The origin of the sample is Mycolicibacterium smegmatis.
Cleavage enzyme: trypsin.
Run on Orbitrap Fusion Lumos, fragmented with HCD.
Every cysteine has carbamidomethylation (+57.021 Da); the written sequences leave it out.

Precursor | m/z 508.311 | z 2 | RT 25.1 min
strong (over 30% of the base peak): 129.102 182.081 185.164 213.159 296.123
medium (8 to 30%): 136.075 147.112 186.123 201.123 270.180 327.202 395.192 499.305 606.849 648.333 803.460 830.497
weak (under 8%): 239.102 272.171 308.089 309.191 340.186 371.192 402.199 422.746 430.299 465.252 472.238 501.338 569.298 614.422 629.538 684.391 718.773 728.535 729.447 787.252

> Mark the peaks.
147.112 -> y1, 430.299 -> y4, 501.338 -> y5, 614.422 -> y6, 729.447 -> y7, 830.497 -> y8, 186.123 -> b2, 402.199 -> b4, 129.102 -> y1-H2O, 499.305 -> precursor-H2O++

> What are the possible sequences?
- GKTDLAALVK | 99%